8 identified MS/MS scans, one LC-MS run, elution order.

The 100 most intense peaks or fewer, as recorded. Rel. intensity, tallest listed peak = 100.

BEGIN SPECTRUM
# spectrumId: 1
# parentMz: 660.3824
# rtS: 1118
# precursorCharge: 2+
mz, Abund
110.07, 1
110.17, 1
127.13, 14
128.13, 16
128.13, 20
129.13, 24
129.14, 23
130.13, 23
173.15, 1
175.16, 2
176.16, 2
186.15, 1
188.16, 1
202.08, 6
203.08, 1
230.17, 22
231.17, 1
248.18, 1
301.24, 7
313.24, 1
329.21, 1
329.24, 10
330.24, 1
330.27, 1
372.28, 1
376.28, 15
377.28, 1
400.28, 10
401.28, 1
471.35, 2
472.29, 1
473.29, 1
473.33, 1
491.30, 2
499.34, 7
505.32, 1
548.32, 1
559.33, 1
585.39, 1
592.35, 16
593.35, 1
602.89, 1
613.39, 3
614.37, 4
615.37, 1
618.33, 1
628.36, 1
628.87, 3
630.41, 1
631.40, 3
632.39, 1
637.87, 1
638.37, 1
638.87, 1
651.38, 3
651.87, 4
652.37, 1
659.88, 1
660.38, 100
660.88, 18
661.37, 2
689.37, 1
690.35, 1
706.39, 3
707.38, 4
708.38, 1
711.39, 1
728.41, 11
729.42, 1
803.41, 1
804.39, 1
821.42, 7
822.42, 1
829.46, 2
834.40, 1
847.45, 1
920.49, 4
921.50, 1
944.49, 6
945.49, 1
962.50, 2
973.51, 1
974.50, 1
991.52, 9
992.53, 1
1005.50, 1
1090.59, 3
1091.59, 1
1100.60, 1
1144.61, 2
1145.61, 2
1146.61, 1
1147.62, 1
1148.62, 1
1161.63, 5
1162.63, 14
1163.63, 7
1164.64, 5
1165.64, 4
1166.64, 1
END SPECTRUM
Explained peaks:
m/z 127.13: reporter ion
m/z 128.13: reporter ion
m/z 128.13: reporter ion
m/z 129.13: reporter ion
m/z 129.14: reporter ion
m/z 130.13: reporter ion
m/z 230.17: whole tag
m/z 231.17: whole tag isotope
m/z 301.24: a1
m/z 329.24: b1
m/z 330.24: b1 isotope
m/z 372.28: a2
m/z 376.28: y1
m/z 377.28: y1 isotope
m/z 400.28: b2
m/z 401.28: b2 isotope
m/z 471.35: a3
m/z 473.29: y2-H2O
m/z 491.30: y2
m/z 499.34: b3
m/z 585.39: a4
m/z 592.35: y3
m/z 593.35: y3 isotope
m/z 613.39: b4
m/z 651.38: prec-H2O++
m/z 651.87: prec-NH3++
m/z 652.37: prec-NH3++ isotope
m/z 660.38: prec++
m/z 660.88: prec++ isotope
m/z 689.37: y4-H2O
m/z 690.35: y4-NH3
m/z 707.38: y4
m/z 708.38: y4 isotope
m/z 711.39: b5-NH3
m/z 728.41: b5
m/z 729.42: b5 isotope
m/z 803.41: y5-H2O
m/z 804.39: y5-NH3
m/z 821.42: y5
m/z 822.42: y5 isotope
m/z 829.46: b6
m/z 920.49: y6
m/z 921.50: y6 isotope
m/z 944.49: b7
m/z 945.49: b7 isotope
m/z 973.51: y7-H2O
m/z 991.52: y7
m/z 992.53: y7 isotope
Ranking:
  (tmt)-VAVNN(deam)TDK(tmt) (0.98)
Calculated monoisotopic mass: 1318.7498 Da
Matched intensity: 82%
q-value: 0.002

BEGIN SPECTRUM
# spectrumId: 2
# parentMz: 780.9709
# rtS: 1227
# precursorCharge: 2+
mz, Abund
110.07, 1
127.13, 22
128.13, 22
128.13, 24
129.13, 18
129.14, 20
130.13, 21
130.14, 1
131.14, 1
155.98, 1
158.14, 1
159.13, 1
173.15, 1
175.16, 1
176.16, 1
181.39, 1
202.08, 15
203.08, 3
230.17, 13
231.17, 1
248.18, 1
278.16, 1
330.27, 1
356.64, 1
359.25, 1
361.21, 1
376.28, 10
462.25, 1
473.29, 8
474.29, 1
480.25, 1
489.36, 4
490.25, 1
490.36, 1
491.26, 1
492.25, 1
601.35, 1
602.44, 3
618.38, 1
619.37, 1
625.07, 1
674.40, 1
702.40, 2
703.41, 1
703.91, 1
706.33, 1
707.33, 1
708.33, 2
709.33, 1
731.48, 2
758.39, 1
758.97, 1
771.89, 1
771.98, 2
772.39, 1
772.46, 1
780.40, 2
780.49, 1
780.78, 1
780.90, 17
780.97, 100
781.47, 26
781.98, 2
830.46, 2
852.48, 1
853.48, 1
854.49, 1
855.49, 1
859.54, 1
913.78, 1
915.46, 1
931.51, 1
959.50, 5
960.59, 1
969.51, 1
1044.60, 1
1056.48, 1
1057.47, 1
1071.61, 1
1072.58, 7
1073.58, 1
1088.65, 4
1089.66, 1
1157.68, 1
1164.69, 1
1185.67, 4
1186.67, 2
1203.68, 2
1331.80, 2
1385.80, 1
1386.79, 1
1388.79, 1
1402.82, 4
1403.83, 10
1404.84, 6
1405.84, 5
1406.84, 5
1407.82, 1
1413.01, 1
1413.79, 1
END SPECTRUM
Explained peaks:
m/z 127.13: reporter ion
m/z 128.13: reporter ion
m/z 128.13: reporter ion
m/z 129.13: reporter ion
m/z 129.14: reporter ion
m/z 130.13: reporter ion
m/z 130.14: reporter ion
m/z 131.14: reporter ion
m/z 230.17: whole tag
m/z 231.17: whole tag isotope
m/z 330.27: a1
m/z 359.25: y1-NH3
m/z 376.28: y1
m/z 473.29: b2
m/z 474.29: b2 isotope
m/z 480.25: b6++
m/z 489.36: y2
m/z 490.36: y2 isotope
m/z 601.35: b3
m/z 602.44: y3
m/z 674.40: a4
m/z 702.40: b4
m/z 731.48: y4
m/z 772.46: prec-NH3++
m/z 780.97: prec++
m/z 781.47: prec++ isotope
m/z 781.98: prec++ 2nd isotope
m/z 830.46: b5
m/z 859.54: y5
m/z 931.51: a6
m/z 959.50: b6
m/z 960.59: y6
m/z 1044.60: a7
m/z 1072.58: b7
m/z 1073.58: b7 isotope
m/z 1088.65: y7
m/z 1089.66: y7 isotope
m/z 1157.68: a8
m/z 1185.67: b8
m/z 1186.67: b8 isotope
m/z 1203.68: y8
Ranking:
  K(tmt)DQTQELIK(tmt) (0.95)
Calculated monoisotopic mass: 1559.9289 Da
Matched intensity: 76%
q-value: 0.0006

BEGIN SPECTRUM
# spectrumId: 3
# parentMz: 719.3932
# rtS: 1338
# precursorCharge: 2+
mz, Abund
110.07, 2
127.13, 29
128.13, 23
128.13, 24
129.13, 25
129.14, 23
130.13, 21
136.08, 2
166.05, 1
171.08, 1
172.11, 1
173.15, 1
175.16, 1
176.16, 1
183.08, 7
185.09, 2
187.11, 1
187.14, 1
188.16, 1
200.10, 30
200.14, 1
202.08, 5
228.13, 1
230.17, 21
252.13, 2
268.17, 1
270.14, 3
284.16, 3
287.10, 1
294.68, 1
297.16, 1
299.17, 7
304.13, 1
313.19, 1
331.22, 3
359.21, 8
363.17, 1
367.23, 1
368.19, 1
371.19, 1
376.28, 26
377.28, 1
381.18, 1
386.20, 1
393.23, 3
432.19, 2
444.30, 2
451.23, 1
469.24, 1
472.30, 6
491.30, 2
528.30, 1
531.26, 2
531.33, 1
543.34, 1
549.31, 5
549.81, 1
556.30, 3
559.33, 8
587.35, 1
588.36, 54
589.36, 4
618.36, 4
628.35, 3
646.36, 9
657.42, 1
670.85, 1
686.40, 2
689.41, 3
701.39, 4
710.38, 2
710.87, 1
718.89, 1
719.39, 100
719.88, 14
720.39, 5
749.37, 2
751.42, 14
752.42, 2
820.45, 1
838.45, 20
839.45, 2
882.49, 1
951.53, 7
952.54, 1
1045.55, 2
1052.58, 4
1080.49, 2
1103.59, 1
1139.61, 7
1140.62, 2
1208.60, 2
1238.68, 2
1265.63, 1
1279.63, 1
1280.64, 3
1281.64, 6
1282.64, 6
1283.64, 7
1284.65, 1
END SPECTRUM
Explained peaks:
m/z 127.13: reporter ion
m/z 128.13: reporter ion
m/z 128.13: reporter ion
m/z 129.13: reporter ion
m/z 129.14: reporter ion
m/z 130.13: reporter ion
m/z 136.08: imm. Y
m/z 172.11: a2
m/z 183.08: b2-NH3
m/z 187.11: internal VS
m/z 200.10: b2
m/z 200.14: internal QV-CO
m/z 228.13: internal QV
m/z 230.17: whole tag
m/z 299.17: b3
m/z 368.19: b4-H2O
m/z 376.28: y1
m/z 377.28: y1 isotope
m/z 386.20: b4
m/z 469.24: b5-H2O
m/z 491.30: y2
m/z 588.36: y3
m/z 589.36: y3 isotope
m/z 719.39: prec++
m/z 751.42: y4
m/z 752.42: y4 isotope
m/z 820.45: y5-H2O
m/z 838.45: y5
m/z 839.45: y5 isotope
m/z 951.53: y6
m/z 952.54: y6 isotope
m/z 1052.58: y7
m/z 1139.61: y8
m/z 1140.62: y8 isotope
m/z 1238.68: y9
Ranking:
  AQVSTLSYPDK(tmt) (0.99)
Calculated monoisotopic mass: 1436.7714 Da
Matched intensity: 73%
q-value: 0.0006

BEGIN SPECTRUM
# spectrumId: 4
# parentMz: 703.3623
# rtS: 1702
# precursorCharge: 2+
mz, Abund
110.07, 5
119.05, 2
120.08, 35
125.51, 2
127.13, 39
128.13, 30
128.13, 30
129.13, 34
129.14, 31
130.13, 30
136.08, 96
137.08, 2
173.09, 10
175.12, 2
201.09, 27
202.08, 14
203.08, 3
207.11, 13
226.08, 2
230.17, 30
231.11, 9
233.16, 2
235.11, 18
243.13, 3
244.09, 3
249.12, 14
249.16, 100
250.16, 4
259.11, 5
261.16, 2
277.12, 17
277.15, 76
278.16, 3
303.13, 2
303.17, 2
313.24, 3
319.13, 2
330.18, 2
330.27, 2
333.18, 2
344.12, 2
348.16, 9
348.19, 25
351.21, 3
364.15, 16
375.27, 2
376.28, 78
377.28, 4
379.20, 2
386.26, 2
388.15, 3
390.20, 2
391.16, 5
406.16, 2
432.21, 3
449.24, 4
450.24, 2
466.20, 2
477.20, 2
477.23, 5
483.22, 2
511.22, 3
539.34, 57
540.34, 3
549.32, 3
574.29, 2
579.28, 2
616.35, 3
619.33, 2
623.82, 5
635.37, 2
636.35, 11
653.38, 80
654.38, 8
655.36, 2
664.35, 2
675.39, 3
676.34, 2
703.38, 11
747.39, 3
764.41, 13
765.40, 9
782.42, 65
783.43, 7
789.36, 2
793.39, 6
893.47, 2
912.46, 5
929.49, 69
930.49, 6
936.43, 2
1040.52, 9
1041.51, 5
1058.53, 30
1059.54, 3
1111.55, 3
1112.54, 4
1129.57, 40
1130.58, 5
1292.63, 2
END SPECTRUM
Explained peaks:
m/z 120.08: imm. F
m/z 127.13: reporter ion
m/z 128.13: reporter ion
m/z 128.13: reporter ion
m/z 129.13: reporter ion
m/z 129.14: reporter ion
m/z 130.13: reporter ion
m/z 136.08: imm. Y
m/z 137.08: imm. Y isotope
m/z 173.09: internal AE-CO
m/z 201.09: internal AE
m/z 207.11: internal YA-CO
m/z 226.08: internal EN-H2O
m/z 230.17: whole tag
m/z 235.11: internal YA
m/z 244.09: internal EN
m/z 249.12: internal EF-CO
m/z 249.16: a2
m/z 250.16: a2 isotope
m/z 259.11: internal EF-H2O
m/z 277.12: internal EF
m/z 277.15: b2
m/z 278.16: b2 isotope
m/z 330.18: b3-H2O
m/z 348.16: internal AEF
m/z 348.19: b3
m/z 364.15: internal YAE
m/z 376.28: y1
m/z 377.28: y1 isotope
m/z 388.15: internal EFE-H2O
m/z 391.16: internal FEN
m/z 406.16: internal EFE
m/z 449.24: a4
m/z 450.24: a4 isotope
m/z 477.20: internal AEFE
m/z 477.23: b4
m/z 511.22: internal YAEF
m/z 539.34: y2
m/z 540.34: y2 isotope
m/z 635.37: y3-H2O
m/z 636.35: y3-NH3
m/z 653.38: y3
m/z 654.38: y3 isotope
m/z 764.41: y4-H2O
m/z 765.40: y4-NH3
m/z 782.42: y4
m/z 783.43: y4 isotope
m/z 912.46: y5-NH3
m/z 929.49: y5
m/z 930.49: y5 isotope
m/z 1040.52: y6-H2O
m/z 1041.51: y6-NH3
m/z 1058.53: y6
m/z 1059.54: y6 isotope
m/z 1111.55: y7-H2O
m/z 1112.54: y7-NH3
m/z 1129.57: y7
m/z 1130.58: y7 isotope
m/z 1292.63: y8
Ranking:
  LYAEFENYK(tmt) (0.99)
Calculated monoisotopic mass: 1404.7128 Da
Matched intensity: 91%
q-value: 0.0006

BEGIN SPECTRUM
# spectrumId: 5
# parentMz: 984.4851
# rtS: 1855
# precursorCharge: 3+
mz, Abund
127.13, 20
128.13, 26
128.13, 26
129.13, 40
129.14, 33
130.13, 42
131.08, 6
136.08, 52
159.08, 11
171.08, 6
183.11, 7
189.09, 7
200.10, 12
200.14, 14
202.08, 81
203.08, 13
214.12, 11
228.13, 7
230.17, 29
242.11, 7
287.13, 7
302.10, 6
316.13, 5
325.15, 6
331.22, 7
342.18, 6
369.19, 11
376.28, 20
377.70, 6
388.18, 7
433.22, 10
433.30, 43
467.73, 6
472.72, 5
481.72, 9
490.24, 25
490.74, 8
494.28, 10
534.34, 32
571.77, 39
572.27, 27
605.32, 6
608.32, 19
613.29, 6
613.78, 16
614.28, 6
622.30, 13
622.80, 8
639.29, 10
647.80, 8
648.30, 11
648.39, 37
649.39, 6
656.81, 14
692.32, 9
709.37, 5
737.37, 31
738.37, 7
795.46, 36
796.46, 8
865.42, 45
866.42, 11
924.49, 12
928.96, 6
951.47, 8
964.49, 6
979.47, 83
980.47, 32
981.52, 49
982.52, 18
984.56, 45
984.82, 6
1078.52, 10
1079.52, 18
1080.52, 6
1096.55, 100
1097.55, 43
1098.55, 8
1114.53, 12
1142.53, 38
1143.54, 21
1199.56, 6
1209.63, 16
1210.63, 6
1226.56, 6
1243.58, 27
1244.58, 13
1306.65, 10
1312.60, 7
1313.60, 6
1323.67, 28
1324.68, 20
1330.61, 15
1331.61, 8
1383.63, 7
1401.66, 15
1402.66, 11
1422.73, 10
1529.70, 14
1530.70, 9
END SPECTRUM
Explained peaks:
m/z 127.13: reporter ion
m/z 128.13: reporter ion
m/z 128.13: reporter ion
m/z 129.13: reporter ion
m/z 129.14: reporter ion
m/z 130.13: reporter ion
m/z 131.08: internal SA-CO
m/z 136.08: imm. Y
m/z 159.08: internal SA
m/z 171.08: internal TS-H2O
m/z 189.09: internal TS
m/z 200.10: internal AQ
m/z 200.14: internal QV-CO
m/z 214.12: internal VN
m/z 228.13: internal QV
m/z 230.17: whole tag
m/z 287.13: internal SAQ
m/z 302.10: internal N(deam)GE
m/z 331.22: b1
m/z 342.18: internal QVN
m/z 376.28: y1
m/z 388.18: internal TSAQ
m/z 433.30: y2
m/z 494.28: b2
m/z 534.34: y3
m/z 605.32: y9++
m/z 608.32: b3
m/z 648.39: y4
m/z 649.39: y4 isotope
m/z 709.37: a4
m/z 737.37: b4
m/z 738.37: b4 isotope
m/z 795.46: y5
m/z 796.46: y5 isotope
m/z 865.42: b5
m/z 866.42: b5 isotope
m/z 924.49: y6
m/z 951.47: a6
m/z 964.49: y7-NH3
m/z 979.47: b6
m/z 980.47: b6 isotope
m/z 981.52: y7
m/z 982.52: y7 isotope
m/z 1079.52: y8-NH3
m/z 1080.52: y8-NH3 isotope
m/z 1096.55: y8
m/z 1097.55: y8 isotope
m/z 1098.55: y8 2nd isotope
m/z 1114.53: a7
m/z 1142.53: b7
m/z 1143.54: b7 isotope
m/z 1209.63: y9
m/z 1210.63: y9 isotope
m/z 1226.56: b8-NH3
m/z 1243.58: b8
m/z 1244.58: b8 isotope
m/z 1306.65: y10-NH3
m/z 1312.60: b9-H2O
m/z 1313.60: b9-H2O isotope
m/z 1323.67: y10
m/z 1324.68: y10 isotope
m/z 1330.61: b9
m/z 1331.61: b9 isotope
m/z 1383.63: b10-H2O
m/z 1401.66: b10
m/z 1402.66: b10 isotope
m/z 1422.73: y11
m/z 1529.70: b11
m/z 1530.70: b11 isotope
Ranking:
  (tmt)-TYNEQNYTSAQVNLN(deam)GEFNTGK(tmt) (0.99)
Calculated monoisotopic mass: 2950.4350 Da
Matched intensity: 76%
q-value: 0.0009

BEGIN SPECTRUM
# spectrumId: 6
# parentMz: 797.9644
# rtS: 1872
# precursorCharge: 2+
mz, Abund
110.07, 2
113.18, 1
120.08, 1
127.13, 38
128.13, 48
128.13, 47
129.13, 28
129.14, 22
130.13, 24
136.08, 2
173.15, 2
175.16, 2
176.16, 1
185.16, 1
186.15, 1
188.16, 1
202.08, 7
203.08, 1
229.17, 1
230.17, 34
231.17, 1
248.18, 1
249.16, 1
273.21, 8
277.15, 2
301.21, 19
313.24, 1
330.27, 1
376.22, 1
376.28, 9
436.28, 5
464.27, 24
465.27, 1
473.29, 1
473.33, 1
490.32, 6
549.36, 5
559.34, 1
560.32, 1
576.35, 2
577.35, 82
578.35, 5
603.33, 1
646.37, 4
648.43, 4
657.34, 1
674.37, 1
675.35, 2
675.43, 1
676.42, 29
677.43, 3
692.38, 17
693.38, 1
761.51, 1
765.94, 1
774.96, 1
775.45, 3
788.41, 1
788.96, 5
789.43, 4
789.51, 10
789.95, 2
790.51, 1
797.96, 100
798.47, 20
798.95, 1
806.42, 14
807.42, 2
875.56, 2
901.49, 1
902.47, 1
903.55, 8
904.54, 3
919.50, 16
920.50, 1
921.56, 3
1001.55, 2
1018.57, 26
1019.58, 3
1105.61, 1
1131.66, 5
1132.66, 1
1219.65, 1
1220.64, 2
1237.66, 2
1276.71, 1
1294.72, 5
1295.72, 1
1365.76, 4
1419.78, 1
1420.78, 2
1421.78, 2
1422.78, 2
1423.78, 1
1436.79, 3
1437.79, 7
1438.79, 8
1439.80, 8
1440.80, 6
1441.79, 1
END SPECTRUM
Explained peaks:
m/z 127.13: reporter ion
m/z 128.13: reporter ion
m/z 128.13: reporter ion
m/z 129.13: reporter ion
m/z 129.14: reporter ion
m/z 130.13: reporter ion
m/z 136.08: imm. Y
m/z 230.17: whole tag
m/z 231.17: whole tag isotope
m/z 249.16: internal YL-CO
m/z 273.21: a1
m/z 277.15: internal YL
m/z 301.21: b1
m/z 376.22: internal YLV
m/z 376.28: y1
m/z 436.28: a2
m/z 464.27: b2
m/z 465.27: b2 isotope
m/z 473.29: y2-NH3
m/z 490.32: y2
m/z 549.36: a3
m/z 559.34: b3-H2O
m/z 560.32: y3-NH3
m/z 577.35: b3
m/z 578.35: b3 isotope
m/z 648.43: a4
m/z 674.37: y4-H2O
m/z 675.35: y4-NH3
m/z 676.42: b4
m/z 677.43: b4 isotope
m/z 692.38: y4
m/z 693.38: y4 isotope
m/z 761.51: a5
m/z 788.41: y5-H2O
m/z 788.96: prec-H2O++
m/z 789.51: b5
m/z 790.51: b5 isotope
m/z 797.96: prec++
m/z 798.47: prec++ isotope
m/z 806.42: y5
m/z 807.42: y5 isotope
m/z 875.56: a6
m/z 901.49: y6-H2O
m/z 902.47: y6-NH3
m/z 903.55: b6
m/z 919.50: y6
m/z 1001.55: b7-NH3
m/z 1018.57: b7
m/z 1019.58: b7 isotope
m/z 1105.61: b8
m/z 1131.66: y8
m/z 1132.66: y8 isotope
m/z 1219.65: b9
m/z 1276.71: y9-H2O
m/z 1294.72: y9
m/z 1295.72: y9 isotope
Ranking:
  (tmt)-AYLVINN(deam)SNK(tmt) (0.95)
Calculated monoisotopic mass: 1593.9132 Da
Matched intensity: 87%
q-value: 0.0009

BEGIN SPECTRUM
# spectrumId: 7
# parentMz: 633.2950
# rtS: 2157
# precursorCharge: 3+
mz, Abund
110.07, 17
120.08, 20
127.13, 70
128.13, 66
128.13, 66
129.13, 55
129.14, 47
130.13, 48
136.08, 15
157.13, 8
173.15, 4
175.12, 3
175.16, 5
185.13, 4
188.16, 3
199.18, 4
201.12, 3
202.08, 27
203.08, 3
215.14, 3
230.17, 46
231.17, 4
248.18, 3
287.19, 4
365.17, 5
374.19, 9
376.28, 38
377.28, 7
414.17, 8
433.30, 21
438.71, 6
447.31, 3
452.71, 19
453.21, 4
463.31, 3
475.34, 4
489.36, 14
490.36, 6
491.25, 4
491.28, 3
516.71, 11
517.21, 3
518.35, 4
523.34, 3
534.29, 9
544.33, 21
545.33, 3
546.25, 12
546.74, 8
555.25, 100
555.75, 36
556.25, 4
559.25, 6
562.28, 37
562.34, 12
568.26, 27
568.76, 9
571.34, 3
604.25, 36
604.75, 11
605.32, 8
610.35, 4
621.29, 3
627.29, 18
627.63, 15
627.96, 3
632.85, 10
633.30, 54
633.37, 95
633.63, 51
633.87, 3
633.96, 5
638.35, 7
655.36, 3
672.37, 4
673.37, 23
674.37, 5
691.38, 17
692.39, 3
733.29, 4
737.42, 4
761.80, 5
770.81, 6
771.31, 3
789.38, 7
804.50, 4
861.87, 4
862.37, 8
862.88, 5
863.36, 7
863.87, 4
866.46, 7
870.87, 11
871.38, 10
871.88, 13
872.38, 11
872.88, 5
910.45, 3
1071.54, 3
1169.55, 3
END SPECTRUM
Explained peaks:
m/z 120.08: imm. F
m/z 127.13: reporter ion
m/z 128.13: reporter ion
m/z 128.13: reporter ion
m/z 129.13: reporter ion
m/z 129.14: reporter ion
m/z 130.13: reporter ion
m/z 230.17: whole tag
m/z 231.17: whole tag isotope
m/z 287.19: b1
m/z 376.28: y1
m/z 377.28: y1 isotope
m/z 414.17: y5-NH3++
m/z 433.30: y2
m/z 491.28: b3
m/z 516.71: y7++
m/z 517.21: y7++ isotope
m/z 544.33: y3-H2O
m/z 545.33: y3-H2O isotope
m/z 562.34: y3
m/z 610.35: a4
m/z 627.29: prec-H2O+++
m/z 627.63: prec-H2O+++ isotope
m/z 627.96: prec-H2O+++ 2nd isotope
m/z 633.30: prec+++
m/z 633.63: prec+++ isotope
m/z 633.96: prec+++ 2nd isotope
m/z 638.35: b4
m/z 673.37: y4-H2O
m/z 674.37: y4-H2O isotope
m/z 691.38: y4
m/z 692.39: y4 isotope
m/z 737.42: b5
m/z 866.46: b6
Ranking:
  (tmt)-GFGFVEMGDEEGK(tmt) and a calcium ion in place of two protons (+37.947 Da), position not fixed by the fragments (0.90)

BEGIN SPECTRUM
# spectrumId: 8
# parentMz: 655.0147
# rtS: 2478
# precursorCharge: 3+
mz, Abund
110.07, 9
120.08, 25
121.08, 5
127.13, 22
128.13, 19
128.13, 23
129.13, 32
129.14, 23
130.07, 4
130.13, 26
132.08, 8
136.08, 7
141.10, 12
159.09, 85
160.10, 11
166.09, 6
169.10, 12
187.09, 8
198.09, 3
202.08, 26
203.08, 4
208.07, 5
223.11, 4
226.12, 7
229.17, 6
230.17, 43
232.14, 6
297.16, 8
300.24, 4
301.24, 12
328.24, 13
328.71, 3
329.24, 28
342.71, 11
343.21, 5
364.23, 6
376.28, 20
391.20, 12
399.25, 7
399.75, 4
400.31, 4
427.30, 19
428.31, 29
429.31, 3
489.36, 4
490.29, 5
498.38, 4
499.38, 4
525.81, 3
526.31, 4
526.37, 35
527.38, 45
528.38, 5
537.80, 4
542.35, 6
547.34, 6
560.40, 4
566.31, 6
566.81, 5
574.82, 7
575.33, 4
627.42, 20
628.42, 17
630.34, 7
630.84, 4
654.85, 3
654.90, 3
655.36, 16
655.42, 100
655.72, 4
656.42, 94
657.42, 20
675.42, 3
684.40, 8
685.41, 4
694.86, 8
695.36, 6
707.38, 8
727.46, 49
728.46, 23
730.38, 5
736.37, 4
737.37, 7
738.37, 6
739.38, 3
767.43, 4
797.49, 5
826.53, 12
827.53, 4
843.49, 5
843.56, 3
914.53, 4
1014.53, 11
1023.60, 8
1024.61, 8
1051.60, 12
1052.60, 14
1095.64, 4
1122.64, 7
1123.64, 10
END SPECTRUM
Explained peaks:
m/z 110.07: imm. H
m/z 120.08: imm. F
m/z 121.08: imm. F isotope
m/z 127.13: reporter ion
m/z 128.13: reporter ion
m/z 128.13: reporter ion
m/z 129.13: reporter ion
m/z 129.14: reporter ion
m/z 130.13: reporter ion
m/z 136.08: imm. Y
m/z 166.09: y1
m/z 223.11: y2
m/z 230.17: whole tag
m/z 342.71: b4++
m/z 343.21: b4++ isotope
m/z 391.20: y4
m/z 399.25: b5++
m/z 399.75: b5++ isotope
m/z 537.80: b7++
m/z 547.34: b3
m/z 566.31: b8++
m/z 566.81: b8++ isotope
m/z 630.34: b9++
m/z 630.84: b9++ isotope
m/z 684.40: b4
m/z 685.41: b4 isotope
m/z 694.86: b10++
m/z 695.36: b10++ isotope
m/z 730.38: b11++
m/z 797.49: b5
Ranking:
  (tmt)-GFLHLYNGQEAIPAGF (0.99)
Calculated monoisotopic mass: 1962.0202 Da
Matched intensity: 27%
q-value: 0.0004

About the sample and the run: The sample is from Chryseobacterium sp. P567. Recorded for this sample: strain: WX1; material: cells; time: 24 h; medium: doxycycline degradation medium. Protease: trypsin. MS/MS on Orbitrap Exploris 480, fragmentation by HCD.